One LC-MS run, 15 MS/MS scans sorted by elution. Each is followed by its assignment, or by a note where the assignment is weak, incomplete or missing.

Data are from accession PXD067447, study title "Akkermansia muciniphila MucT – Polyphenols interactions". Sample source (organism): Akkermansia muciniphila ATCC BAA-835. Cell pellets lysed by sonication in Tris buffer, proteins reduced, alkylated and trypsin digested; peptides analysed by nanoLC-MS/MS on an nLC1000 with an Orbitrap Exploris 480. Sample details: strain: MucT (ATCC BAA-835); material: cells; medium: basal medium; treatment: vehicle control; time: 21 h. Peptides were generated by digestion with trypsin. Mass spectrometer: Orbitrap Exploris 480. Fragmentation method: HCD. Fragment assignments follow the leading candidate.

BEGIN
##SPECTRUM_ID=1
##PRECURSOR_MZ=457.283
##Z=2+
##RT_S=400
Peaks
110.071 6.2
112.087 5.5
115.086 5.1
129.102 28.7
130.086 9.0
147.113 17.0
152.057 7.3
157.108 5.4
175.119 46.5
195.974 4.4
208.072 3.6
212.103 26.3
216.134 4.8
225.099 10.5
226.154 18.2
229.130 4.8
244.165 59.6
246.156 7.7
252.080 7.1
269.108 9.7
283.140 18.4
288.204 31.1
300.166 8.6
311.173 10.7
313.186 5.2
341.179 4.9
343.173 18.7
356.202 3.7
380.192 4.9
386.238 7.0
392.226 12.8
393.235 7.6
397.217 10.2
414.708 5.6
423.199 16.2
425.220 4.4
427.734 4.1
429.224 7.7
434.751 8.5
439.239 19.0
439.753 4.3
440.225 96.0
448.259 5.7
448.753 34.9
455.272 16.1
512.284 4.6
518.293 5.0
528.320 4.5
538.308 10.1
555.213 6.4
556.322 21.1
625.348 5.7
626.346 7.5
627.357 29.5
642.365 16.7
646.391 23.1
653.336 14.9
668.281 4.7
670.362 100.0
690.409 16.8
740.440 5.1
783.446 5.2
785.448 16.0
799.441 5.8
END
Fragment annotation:
129.102: y1-H2O
226.154: b2
147.113: y1
130.086: y1-NH3
393.235: y7²⁺
112.087: imm(R-NH3)
313.186: b3
Best hit: KPSLRQGK
Confidence in the match: long shot
Runners-up: none in contention

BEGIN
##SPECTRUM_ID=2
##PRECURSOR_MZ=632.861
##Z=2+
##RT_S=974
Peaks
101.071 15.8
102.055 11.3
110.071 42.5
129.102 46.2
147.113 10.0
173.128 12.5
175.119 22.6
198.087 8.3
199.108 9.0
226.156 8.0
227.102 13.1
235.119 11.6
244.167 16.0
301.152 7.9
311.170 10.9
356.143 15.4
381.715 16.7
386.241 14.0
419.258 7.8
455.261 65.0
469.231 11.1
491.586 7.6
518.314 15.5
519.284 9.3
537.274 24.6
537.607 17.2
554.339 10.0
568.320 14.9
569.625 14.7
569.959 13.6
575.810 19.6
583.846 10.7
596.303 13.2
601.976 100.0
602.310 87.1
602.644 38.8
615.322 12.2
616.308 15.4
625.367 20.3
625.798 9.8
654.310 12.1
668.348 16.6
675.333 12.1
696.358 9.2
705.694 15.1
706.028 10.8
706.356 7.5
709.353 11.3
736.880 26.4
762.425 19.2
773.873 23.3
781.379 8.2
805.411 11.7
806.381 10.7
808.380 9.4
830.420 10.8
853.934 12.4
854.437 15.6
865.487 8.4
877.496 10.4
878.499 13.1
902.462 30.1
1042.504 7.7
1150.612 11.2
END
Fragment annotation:
175.119: y1
568.320: y6
102.055: imm(E)
865.487: b8
419.258: y8²⁺
Best hit: ANLERLPAPAGR
Confidence in the match: very likely
Runners-up: none in contention
Calculated mass: 1263.7048 Da | Bond coverage: 4 of 11

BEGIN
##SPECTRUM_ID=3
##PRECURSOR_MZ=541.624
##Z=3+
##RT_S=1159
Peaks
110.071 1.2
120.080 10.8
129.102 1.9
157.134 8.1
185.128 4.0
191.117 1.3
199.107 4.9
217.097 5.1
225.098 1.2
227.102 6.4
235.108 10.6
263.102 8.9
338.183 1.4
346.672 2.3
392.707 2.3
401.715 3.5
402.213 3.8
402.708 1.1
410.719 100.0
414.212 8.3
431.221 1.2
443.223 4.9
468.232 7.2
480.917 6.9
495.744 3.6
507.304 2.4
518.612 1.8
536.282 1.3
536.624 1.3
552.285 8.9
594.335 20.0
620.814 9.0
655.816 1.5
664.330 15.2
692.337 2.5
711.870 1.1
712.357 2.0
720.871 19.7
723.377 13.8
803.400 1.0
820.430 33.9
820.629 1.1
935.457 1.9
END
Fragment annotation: none
Best hit: unknown
A peptide near this m/z would explain some peaks: FDPESFRGK, 2+, precursor 541.77. Ions: b2 263.102, y4 507.304, y5 594.335, y6 723.377, y7 820.430, y8 935.457

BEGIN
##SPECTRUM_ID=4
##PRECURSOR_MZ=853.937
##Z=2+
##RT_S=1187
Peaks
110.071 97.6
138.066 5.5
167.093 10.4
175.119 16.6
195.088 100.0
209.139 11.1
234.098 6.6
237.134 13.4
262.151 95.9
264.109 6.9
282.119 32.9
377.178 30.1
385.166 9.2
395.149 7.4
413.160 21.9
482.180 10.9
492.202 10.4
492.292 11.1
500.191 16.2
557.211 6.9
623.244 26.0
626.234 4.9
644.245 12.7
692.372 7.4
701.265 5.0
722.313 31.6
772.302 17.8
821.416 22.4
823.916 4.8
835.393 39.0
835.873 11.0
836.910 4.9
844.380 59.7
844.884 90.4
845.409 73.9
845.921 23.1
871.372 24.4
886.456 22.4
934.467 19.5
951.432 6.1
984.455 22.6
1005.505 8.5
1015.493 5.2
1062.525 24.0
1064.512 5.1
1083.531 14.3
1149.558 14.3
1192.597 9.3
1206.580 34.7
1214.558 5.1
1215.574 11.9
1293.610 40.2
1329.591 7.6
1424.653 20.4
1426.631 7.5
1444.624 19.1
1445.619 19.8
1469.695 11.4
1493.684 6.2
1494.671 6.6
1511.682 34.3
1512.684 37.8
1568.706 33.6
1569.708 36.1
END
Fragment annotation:
821.416: y7
886.456: b8
175.119: y1
1215.574: b11
492.292: y4
1192.597: y11
692.372: y6
1015.493: b9
Best hit: LMNRGKADEAEGLFR
Confidence in the match: very likely
Runners-up: none in contention
Calculated mass: 1705.8570 Da | Bond coverage: 5 of 14
Another precursor seems to contribute: HGSMSGSGAVIVMDDSR, 2+, precursor 853.38. Ions: b2 195.088, y2 262.151, b3 282.119, y3 377.178, b4 413.160, y4 492.202, b5 500.191, b6 557.211, y5 623.244, b7 644.245, b8 701.265, y6 722.313, b9 772.302, y7 835.393, b10 871.372, y8 934.467, b11 984.455, y9 1005.505, y10 1062.525, b12 1083.531, y11 1149.558, y12 1206.580, b13 1214.558, y13 1293.610, b14 1329.591, y14 1424.653, b15 1444.624, y15 1511.682, y16 1568.706

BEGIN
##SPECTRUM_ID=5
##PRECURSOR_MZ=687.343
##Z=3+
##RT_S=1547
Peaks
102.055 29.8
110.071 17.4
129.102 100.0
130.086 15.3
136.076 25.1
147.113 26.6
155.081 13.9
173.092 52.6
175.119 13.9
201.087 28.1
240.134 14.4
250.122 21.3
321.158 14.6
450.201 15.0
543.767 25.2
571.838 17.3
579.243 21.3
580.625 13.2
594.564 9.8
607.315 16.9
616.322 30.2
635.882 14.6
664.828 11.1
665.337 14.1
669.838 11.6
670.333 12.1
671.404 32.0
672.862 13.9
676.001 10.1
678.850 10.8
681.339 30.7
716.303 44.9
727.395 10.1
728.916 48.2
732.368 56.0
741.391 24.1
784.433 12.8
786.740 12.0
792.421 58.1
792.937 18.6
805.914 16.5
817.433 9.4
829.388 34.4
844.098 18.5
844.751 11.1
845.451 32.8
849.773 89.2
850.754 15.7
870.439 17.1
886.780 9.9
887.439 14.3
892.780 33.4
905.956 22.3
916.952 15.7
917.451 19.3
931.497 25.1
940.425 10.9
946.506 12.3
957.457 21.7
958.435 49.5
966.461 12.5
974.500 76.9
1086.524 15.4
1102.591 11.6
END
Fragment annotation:
129.102: y1-H2O
974.500: b8
732.368: b6
173.092: internal-EA-CO
958.435: y8
716.303: y6
829.388: y7
845.451: b7
681.339: precursor-H2O³⁺
616.322: b10²⁺
102.055: imm(E)
201.087: internal-EA
147.113: y1
543.767: y9²⁺
741.391: b12²⁺
905.956: b15²⁺
957.457: b16²⁺
250.122: y2
579.243: y5
110.071: imm(H)
870.439: b14²⁺
607.315: b10-H2O²⁺
805.914: b13²⁺
1086.524: y9
130.086: y1-NH3
450.201: y4
321.158: y3
672.862: b11²⁺
946.506: a8
1102.591: b9
664.828: y11²⁺
940.425: y8-H2O
Best hit: AFRDLELEKELHEEACK
Confidence in the match: near certain
Runners-up: none in contention
Calculated mass: 2059.0044 Da | Bond coverage: 11 of 16

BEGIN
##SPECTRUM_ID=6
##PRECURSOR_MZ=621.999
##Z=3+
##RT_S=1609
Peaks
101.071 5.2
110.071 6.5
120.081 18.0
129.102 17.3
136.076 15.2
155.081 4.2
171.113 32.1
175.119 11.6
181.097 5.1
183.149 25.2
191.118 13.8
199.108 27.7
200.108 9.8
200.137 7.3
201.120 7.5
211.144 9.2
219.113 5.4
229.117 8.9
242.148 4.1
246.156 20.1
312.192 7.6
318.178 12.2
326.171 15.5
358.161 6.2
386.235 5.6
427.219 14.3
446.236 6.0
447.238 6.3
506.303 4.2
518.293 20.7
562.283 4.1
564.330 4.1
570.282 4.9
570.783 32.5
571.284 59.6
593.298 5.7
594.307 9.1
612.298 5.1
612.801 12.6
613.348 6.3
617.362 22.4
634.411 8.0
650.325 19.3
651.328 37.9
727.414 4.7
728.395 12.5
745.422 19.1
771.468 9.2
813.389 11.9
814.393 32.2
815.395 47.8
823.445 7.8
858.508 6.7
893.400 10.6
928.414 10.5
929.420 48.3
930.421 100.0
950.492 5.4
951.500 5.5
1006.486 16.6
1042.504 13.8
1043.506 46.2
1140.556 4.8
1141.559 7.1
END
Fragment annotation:
617.362: y7
518.293: y6
745.422: y8
120.081: imm(F)
129.102: y1-H2O
1006.486: b10
191.118: a2
728.395: y8-NH3
318.178: y4
893.400: b9
823.445: y17²⁺
858.508: y9
219.113: b2
101.071: imm(Q)
727.414: y8-H2O
Best hit: AFSEAKSDGIIQVSIGGGK
Confidence in the match: very likely
Runners-up: none in contention
Calculated mass: 1862.9738 Da | Bond coverage: 7 of 18

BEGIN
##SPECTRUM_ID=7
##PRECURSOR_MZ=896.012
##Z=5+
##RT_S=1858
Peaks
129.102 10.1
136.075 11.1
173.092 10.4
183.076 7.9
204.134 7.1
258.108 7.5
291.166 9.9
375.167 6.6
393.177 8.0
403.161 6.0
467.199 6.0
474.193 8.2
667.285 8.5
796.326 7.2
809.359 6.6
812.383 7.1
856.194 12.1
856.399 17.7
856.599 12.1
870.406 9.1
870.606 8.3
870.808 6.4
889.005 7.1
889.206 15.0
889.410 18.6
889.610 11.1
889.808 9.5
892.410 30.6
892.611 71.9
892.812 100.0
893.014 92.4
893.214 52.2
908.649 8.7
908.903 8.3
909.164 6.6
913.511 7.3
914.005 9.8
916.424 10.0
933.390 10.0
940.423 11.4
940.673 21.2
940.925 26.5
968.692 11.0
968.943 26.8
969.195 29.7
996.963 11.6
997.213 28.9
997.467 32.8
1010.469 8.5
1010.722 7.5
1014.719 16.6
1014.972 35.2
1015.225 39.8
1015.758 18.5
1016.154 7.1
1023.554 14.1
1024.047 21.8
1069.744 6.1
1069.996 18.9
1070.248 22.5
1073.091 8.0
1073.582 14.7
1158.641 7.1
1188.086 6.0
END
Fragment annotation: none
Best hit: unidentified

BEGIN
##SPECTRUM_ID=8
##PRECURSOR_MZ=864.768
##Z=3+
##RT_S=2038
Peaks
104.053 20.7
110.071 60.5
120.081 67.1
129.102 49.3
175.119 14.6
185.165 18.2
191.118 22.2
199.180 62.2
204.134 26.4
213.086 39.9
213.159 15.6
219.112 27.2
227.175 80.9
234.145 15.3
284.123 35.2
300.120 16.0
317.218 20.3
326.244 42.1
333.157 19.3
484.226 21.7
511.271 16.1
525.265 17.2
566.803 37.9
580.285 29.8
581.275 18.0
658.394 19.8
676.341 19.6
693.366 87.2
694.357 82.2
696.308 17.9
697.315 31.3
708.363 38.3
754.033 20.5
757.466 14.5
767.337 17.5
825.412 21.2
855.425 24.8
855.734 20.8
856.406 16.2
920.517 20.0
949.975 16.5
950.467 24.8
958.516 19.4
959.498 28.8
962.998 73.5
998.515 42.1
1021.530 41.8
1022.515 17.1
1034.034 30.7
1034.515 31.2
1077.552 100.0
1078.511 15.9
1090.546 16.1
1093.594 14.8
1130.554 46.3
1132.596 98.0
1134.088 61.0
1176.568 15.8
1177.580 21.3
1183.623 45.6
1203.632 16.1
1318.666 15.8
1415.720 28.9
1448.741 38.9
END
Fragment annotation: none
Best hit: none found

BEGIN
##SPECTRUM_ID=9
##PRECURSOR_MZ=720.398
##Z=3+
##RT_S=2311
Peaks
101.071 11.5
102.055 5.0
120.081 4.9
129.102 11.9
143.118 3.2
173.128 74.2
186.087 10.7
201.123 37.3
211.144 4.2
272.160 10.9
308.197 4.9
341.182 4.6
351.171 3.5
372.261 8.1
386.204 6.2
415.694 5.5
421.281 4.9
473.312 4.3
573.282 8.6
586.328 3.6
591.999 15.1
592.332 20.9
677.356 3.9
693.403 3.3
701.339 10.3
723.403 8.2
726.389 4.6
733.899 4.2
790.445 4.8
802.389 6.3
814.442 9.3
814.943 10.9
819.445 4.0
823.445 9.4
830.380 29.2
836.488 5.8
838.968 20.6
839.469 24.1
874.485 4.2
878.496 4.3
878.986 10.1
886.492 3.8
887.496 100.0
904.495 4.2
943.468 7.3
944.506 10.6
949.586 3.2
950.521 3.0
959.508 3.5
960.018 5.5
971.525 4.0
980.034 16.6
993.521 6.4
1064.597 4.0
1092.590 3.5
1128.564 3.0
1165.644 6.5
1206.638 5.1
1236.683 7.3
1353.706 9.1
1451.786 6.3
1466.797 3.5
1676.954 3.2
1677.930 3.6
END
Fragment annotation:
887.496: y14²⁺
173.128: a2
201.123: b2
839.469: y13²⁺ iso1
838.968: y13²⁺
980.034: y16²⁺
129.102: y1-H2O
272.160: b3
186.087: internal-AN
944.506: y15²⁺
878.986: y14-NH3²⁺
1353.706: y10
993.521: y7
386.204: b4
1206.638: y9
421.281: internal-PPLI
120.081: imm(F)
308.197: internal-PPL
790.445: y12²⁺
878.496: y14-H2O²⁺
211.144: internal-PL
733.899: y11²⁺
971.525: y16-NH3²⁺
677.356: y10²⁺
1466.797: b13
1092.590: y8
693.403: b7
Best hit: TVANPPLIFNVNWFRKDK
Confidence in the match: near certain
Runners-up: none in contention
Calculated mass: 2158.1687 Da | Bond coverage: 11 of 17

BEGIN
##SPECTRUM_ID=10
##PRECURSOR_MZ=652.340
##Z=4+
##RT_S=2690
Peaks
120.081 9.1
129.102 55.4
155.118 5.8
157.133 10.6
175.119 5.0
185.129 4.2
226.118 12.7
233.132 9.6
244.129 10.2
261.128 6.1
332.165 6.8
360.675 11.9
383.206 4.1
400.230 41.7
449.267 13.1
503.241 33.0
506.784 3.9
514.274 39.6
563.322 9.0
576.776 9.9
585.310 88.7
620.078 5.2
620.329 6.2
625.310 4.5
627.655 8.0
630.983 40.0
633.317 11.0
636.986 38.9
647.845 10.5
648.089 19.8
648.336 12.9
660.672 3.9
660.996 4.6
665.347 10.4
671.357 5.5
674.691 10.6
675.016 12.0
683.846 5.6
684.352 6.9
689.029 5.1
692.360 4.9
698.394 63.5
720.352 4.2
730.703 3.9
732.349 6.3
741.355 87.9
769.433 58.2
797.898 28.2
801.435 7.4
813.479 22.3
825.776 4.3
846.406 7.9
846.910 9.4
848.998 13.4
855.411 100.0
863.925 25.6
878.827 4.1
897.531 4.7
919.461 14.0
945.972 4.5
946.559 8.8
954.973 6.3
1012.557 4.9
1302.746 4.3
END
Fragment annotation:
855.411: b14²⁺
585.310: y6
741.355: b12²⁺
698.394: y7
769.433: y8
400.230: y4
514.274: y5
636.986: b16³⁺
503.241: b8²⁺
797.898: b13²⁺
648.089: precursor-NH3⁴⁺
919.461: b15²⁺
449.267: y9²⁺
648.336: precursor-NH3⁴⁺ iso1
226.118: internal-PAG
360.675: b5²⁺
633.317: b10²⁺
157.133: internal-AI-CO
244.129: internal-DK
576.776: b9²⁺
846.910: b14-H2O²⁺ iso1
120.081: imm(F)
563.322: y11²⁺
846.406: b14-H2O²⁺
801.435: y15²⁺
684.352: b11²⁺ iso1
954.973: b16²⁺
732.349: b12-H2O²⁺
620.329: y22⁴⁺ iso1
683.846: b11²⁺
671.357: y13²⁺
620.078: y22⁴⁺
175.119: y1
1012.557: y10
897.531: y9
945.972: b16-H2O²⁺
185.129: internal-AI
383.206: y4-NH3
506.784: y10²⁺
Best hit: ERYRDLGDFITDLDKAIANPAGR
Confidence in the match: near certain
Runners-up: none in contention
Calculated mass: 2605.3249 Da | Bond coverage: 15 of 22

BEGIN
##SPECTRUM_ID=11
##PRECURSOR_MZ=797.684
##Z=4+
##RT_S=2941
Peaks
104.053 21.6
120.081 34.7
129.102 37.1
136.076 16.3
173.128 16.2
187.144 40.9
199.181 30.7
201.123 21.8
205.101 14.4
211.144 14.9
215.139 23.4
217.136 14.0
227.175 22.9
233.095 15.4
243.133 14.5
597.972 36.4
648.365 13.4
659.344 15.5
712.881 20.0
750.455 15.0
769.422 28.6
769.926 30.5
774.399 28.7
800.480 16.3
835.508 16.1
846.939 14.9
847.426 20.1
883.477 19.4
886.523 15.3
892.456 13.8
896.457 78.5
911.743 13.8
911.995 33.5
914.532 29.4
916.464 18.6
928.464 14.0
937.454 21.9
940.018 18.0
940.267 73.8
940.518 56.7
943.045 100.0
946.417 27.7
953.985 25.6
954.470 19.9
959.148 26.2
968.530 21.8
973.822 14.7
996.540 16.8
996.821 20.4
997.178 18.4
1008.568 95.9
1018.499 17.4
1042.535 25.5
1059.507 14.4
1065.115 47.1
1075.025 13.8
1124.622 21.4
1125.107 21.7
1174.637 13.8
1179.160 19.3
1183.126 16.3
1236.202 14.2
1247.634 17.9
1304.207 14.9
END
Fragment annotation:
943.045: y17²⁺
1008.568: y18²⁺
1065.115: y19²⁺
129.102: y1-H2O
914.532: y16²⁺
946.417: b8
104.053: imm(M)
1179.160: y21²⁺
835.508: y14²⁺
233.095: b2
750.455: y12²⁺
1059.507: b9
205.101: a2
Best hit: MTIDEQLDILMGGTAVVISREELKERLK
Confidence in the match: very likely
Runners-up: none in contention
Calculated mass: 3186.6992 Da | Bond coverage: 9 of 27

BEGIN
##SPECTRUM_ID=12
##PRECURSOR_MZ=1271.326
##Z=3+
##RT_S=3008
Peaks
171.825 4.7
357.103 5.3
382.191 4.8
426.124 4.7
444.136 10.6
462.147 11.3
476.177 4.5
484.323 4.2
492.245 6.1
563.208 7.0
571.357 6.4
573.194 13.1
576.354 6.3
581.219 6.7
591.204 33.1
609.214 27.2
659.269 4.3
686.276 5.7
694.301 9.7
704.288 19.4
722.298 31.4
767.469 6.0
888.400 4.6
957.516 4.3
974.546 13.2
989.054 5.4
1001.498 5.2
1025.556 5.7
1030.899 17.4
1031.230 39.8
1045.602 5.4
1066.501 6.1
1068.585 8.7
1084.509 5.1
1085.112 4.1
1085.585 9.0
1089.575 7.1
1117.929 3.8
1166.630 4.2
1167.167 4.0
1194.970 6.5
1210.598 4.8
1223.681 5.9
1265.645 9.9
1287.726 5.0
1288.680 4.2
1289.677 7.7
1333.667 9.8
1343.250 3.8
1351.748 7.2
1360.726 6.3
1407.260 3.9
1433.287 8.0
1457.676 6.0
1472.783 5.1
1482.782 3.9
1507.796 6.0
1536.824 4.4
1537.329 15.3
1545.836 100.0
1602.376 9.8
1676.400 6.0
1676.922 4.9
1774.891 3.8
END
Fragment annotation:
1545.836: y27²⁺
591.204: b6-H2O
722.298: b7
609.214: b6
704.288: b7-H2O
1537.329: y27-NH3²⁺
974.546: y9
462.147: b5
444.136: b5-H2O
1265.645: precursor-NH3³⁺
1602.376: y28²⁺
694.301: a7
1433.287: y25²⁺
1289.677: y12
1351.748: y24²⁺
1089.575: y10
581.219: a6
576.354: y5
1360.726: y13
1507.796: y14
989.054: y18²⁺
1045.602: y19²⁺
357.103: b4-H2O
1287.726: y23²⁺
1536.824: y27-H2O²⁺
957.516: y9-NH3
484.323: internal-IKKN
1343.250: y24-NH3²⁺
Best hit: DDSGSFLPQYQELEIIKKNVFASIDQNGVGKLMK
Confidence in the match: very likely
Runners-up: none in contention
Calculated mass: 3810.9502 Da | Bond coverage: 14 of 33

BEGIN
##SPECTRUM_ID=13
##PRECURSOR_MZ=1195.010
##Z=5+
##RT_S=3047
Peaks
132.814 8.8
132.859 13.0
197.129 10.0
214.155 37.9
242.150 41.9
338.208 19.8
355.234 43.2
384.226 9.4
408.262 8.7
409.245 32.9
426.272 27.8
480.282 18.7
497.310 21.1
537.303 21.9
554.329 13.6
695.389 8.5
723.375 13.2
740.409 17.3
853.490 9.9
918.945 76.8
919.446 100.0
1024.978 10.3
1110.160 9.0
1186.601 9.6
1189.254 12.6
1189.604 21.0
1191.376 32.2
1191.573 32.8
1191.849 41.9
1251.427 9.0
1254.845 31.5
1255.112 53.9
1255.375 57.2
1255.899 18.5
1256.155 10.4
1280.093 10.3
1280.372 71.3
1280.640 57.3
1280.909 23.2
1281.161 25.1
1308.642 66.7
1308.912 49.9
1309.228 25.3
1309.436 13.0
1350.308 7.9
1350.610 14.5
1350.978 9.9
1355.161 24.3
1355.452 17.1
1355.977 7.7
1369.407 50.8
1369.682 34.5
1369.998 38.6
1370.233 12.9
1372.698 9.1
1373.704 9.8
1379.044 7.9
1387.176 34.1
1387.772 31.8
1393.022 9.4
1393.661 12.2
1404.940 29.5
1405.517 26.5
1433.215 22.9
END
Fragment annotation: none
Best hit: unknown

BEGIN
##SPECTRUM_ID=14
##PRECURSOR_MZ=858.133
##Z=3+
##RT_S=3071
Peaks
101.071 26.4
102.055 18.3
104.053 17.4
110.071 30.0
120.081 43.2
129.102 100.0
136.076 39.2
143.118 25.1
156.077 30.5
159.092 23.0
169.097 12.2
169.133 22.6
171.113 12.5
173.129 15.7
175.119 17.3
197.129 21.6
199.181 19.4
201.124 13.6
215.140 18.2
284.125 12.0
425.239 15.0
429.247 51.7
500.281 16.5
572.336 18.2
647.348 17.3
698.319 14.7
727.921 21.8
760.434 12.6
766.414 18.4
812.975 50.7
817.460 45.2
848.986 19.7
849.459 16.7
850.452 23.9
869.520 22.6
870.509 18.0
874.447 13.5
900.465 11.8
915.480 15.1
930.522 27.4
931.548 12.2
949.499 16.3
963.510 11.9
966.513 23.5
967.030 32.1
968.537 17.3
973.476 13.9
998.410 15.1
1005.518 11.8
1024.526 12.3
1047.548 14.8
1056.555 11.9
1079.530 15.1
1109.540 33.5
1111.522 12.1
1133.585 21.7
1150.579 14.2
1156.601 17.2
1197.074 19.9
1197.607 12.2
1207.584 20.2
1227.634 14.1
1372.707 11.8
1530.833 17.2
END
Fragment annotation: none
Best hit: no peptide assigned
A peptide near this m/z would explain some peaks: KTTLQPGEIWDVSSVLGIFAPGQK, 3+, precursor 857.80. Ions: y4 429.247, y5 500.281, y6 647.348, y7 760.434, y8 817.460, b9 968.537

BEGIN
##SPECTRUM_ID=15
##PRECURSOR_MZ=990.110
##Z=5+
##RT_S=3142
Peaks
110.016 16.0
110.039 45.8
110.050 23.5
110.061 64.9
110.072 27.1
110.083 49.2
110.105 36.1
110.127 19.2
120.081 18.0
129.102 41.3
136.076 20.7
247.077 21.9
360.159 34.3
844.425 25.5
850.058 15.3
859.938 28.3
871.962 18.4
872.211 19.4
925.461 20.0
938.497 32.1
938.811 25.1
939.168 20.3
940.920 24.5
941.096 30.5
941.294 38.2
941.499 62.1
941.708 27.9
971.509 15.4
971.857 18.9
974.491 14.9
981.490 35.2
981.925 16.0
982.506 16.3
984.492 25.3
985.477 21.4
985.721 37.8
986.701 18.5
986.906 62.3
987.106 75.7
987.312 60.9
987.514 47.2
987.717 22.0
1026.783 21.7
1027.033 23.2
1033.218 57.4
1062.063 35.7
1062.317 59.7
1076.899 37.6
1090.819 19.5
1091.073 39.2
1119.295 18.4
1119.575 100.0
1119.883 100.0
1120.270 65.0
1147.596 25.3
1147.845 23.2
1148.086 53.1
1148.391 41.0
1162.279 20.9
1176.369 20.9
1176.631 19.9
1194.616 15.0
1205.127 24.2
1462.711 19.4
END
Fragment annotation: none
Best hit: not identified